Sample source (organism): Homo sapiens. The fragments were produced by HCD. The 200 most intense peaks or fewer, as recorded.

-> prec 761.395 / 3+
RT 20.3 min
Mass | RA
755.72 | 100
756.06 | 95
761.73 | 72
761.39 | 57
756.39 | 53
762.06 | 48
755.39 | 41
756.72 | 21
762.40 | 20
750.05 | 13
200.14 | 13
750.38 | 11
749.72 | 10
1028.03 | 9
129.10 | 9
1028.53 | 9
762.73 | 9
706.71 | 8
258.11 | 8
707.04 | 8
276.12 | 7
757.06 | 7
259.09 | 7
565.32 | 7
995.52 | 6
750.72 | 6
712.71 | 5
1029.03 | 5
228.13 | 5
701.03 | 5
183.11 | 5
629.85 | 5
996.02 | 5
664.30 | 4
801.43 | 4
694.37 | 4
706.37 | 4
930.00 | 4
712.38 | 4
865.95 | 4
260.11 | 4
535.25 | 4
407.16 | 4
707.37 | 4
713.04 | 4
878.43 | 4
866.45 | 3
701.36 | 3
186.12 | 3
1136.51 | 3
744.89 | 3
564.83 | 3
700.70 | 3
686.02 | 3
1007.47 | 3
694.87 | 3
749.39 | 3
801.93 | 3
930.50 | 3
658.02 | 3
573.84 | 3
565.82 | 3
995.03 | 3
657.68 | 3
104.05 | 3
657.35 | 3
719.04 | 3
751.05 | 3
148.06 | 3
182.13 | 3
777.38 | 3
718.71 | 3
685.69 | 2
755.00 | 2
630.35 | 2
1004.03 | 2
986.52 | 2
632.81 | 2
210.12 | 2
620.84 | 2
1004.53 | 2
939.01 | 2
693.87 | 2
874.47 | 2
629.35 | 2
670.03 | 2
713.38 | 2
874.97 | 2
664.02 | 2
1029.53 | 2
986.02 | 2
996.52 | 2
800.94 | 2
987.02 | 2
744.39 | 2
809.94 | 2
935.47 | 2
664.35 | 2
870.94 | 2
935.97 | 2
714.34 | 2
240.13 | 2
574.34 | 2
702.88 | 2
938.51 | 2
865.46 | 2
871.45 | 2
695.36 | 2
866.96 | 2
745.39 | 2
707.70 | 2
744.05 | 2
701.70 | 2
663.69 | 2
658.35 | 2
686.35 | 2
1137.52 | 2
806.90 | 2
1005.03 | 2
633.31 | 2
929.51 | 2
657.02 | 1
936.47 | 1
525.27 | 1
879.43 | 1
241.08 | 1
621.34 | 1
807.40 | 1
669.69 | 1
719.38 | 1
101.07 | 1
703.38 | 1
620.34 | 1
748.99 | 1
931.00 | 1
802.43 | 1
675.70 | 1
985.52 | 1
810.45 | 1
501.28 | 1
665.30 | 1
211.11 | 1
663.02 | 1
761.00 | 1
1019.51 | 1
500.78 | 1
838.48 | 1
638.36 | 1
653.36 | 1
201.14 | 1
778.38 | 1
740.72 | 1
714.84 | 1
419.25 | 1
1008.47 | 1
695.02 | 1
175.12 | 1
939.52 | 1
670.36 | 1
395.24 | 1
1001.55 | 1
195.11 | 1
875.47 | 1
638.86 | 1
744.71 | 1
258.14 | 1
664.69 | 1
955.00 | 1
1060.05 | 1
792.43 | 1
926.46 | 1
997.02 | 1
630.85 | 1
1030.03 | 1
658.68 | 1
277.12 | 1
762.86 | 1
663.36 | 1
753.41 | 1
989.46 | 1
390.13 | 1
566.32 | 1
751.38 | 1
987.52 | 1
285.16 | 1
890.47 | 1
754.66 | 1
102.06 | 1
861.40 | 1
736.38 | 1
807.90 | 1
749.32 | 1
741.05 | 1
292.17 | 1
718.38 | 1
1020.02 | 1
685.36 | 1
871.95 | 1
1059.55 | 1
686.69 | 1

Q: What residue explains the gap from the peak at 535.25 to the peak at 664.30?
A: Delta = 129.05; match: glutamate (E) (residue mass 129.04).

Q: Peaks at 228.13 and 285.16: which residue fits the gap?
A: The gap comes to 57.03. The residue that fits is glycine (G), residue mass 57.02.

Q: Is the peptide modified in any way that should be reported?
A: None.

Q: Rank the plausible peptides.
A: QVGKEKGKYKEETIEKMQE
Certainty: 0.99
Runners-up: -

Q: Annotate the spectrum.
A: parent-NH3 3+ (755.72), parent-NH3 3+ isotope (756.06), parent 3+ isotope (761.73), parent 3+ (761.39), parent-NH3 3+ 2nd isotope (756.39), parent 3+ 2nd isotope (762.06), parent-H2O 3+ (755.39), parent-NH3 3+ 3rd isotope (756.72), parent 3+ 3rd isotope (762.40), a(2) (200.14), y(17) 2+ (1028.03), y(17) 2+ isotope (1028.53), y(2)-H2O (258.11), y(2) (276.12), y(2)-NH3 (259.09), b(10)-NH3 2+ (565.32), b(17)-NH3 2+ (995.52), y(17) 2+ 2nd isotope (1029.03), b(2) (228.13), b(11)-NH3 2+ (629.85), b(17)-NH3 2+ isotope (996.02), y(5) (664.30), b(14)-NH3 2+ (801.43), b(12)-NH3 2+ (694.37), b(16)-NH3 2+ (930.00), b(15)-NH3 2+ (865.95), internal MQ (260.11), y(4) (535.25), y(3) (407.16), y(7) (878.43), b(15)-NH3 2+ isotope (866.45), internal GK (186.12), y(9) (1136.51), b(13)-NH3 2+ (744.89), b(10)-H2O 2+ (564.83), y(17) 3+ isotope (686.02), y(8) (1007.47), b(12)-NH3 2+ isotope (694.87), b(14)-NH3 2+ isotope (801.93), b(16)-NH3 2+ isotope (930.50), b(10) 2+ (573.84), b(10)-NH3 2+ isotope (565.82), b(17)-H2O 2+ (995.03), imm(M) (104.05), y(18) 3+ isotope (719.04), y(1) (148.06), y(6) (777.38), y(18) 3+ (718.71), y(17) 3+ (685.69), b(11)-NH3 2+ isotope (630.35), b(17) 2+ (1004.03), y(10) 2+ (632.81), b(2)-H2O (210.12), b(17) 2+ isotope (1004.53), b(16) 2+ isotope (939.01), b(12)-H2O 2+ (693.87), b(15) 2+ (874.47), b(11)-H2O 2+ (629.35), b(15) 2+ isotope (874.97), y(17) 2+ 3rd isotope (1029.53), b(17)-NH3 2+ 2nd isotope (996.52), b(14)-H2O 2+ (800.94), b(14) 2+ (809.94), y(15) 2+ (935.47), y(14) 2+ (870.94), y(15) 2+ isotope (935.97), y(11) 2+ (714.34), internal KE-H2O (240.13), b(10) 2+ isotope (574.34), b(12) 2+ (702.88), b(16) 2+ (938.51), b(15)-H2O 2+ (865.46), y(14) 2+ isotope (871.45), b(12)-NH3 2+ 2nd isotope (695.36), b(15)-NH3 2+ 2nd isotope (866.96), b(13)-NH3 2+ isotope (745.39), y(17) 3+ 2nd isotope (686.35), y(9) isotope (1137.52), y(13) 2+ (806.90), b(17) 2+ 2nd isotope (1005.03), y(10) 2+ isotope (633.31), b(16)-H2O 2+ (929.51), y(15) 2+ 2nd isotope (936.47), b(5)-NH3 (525.27), y(7) isotope (879.43), y(13) 2+ isotope (807.40), y(18) 3+ 2nd isotope (719.38), a(1) (101.07), b(12) 2+ isotope (703.38), b(16)-NH3 2+ 2nd isotope (931.00), b(14)-NH3 2+ 2nd isotope (802.43), b(14) 2+ isotope (810.45), b(9)-NH3 2+ (501.28), y(5) isotope (665.30), b(2)-NH3 (211.11), y(17)-NH3 2+ (1019.51), b(9)-H2O 2+ (500.78), b(8)-NH3 (838.48), b(11) 2+ (638.36), b(6)-NH3 (653.36), a(2) isotope (201.14), y(6) isotope (778.38), y(11) 2+ isotope (714.84), b(8)-H2O 2+ (419.25), y(8) isotope (1008.47), b(16) 2+ 2nd isotope (939.52), b(4)-H2O (395.24), b(9)-NH3 (1001.55), b(15) 2+ 2nd isotope (875.47), b(11) 2+ isotope (638.86), internal KE (258.14), b(18)-NH3 2+ isotope (1060.05), y(15)-H2O 2+ (926.46), b(17)-NH3 2+ 3rd isotope (997.02), b(11)-NH3 2+ 2nd isotope (630.85), y(2) isotope (277.12), b(13) 2+ (753.41), y(8)-H2O (989.46), y(3)-NH3 (390.13), b(10)-NH3 2+ 2nd isotope (566.32), b(3) (285.16), imm(E) (102.06), y(7)-NH3 (861.40), y(13) 2+ 2nd isotope (807.90), internal KY (292.17), y(17)-NH3 2+ isotope (1020.02), y(14) 2+ 2nd isotope (871.95), b(18)-NH3 2+ (1059.55), y(17) 3+ 3rd isotope (686.69)